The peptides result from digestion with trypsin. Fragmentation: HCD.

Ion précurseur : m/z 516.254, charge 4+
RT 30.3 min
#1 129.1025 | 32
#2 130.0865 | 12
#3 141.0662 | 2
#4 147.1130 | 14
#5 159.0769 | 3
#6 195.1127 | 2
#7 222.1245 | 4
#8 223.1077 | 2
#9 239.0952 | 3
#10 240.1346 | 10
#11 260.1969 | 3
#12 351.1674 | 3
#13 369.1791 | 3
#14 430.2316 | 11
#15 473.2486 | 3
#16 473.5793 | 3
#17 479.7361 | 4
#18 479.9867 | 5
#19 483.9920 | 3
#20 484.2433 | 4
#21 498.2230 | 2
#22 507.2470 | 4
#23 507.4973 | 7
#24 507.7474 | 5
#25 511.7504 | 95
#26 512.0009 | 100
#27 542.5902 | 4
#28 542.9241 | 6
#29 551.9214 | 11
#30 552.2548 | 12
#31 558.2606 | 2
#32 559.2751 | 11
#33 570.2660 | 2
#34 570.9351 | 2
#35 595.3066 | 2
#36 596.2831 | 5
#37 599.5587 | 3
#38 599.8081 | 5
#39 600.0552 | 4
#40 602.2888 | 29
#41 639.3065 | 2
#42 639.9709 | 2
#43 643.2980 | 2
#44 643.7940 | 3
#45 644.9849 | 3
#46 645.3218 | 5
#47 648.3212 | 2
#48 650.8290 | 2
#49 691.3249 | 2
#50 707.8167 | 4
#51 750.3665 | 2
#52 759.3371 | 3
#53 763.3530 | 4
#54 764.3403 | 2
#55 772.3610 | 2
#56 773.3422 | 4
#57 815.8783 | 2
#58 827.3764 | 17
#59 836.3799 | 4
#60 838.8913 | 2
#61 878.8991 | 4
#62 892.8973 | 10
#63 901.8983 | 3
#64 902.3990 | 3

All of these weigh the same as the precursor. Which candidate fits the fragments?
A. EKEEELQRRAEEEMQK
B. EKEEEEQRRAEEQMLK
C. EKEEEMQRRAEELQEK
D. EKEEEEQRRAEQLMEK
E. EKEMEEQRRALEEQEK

B: EKEEEEQRRAEEQMLK.

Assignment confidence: 0.99
Labelled peaks:
- 147.11: y1
- 260.20: y2
- 430.23: y10+++
- 473.25: y11+++
- 559.28: y13+++
- 602.29: y14+++
- 644.98: y15+++
- 483.99: y15++++
- 643.30: b10++
- 772.36: b12++
- 836.38: b13++
- 901.90: b14++
- 639.31: b15+++
- 129.10: y1-H2O
- 130.09: y1-NH3
- 240.13: b2-H2O
- 369.18: b3-H2O
- 498.22: b4-H2O
- 763.35: b12-H2O++
- 827.38: b13-H2O++
- 892.90: b14-H2O++
- 511.75: prec-H2O++++
- 512.00: prec-NH3++++
- 473.58: y11+++ iso1
- 484.24: y15++++ iso1
- 645.32: y15+++ iso1
- 902.40: b14++ iso1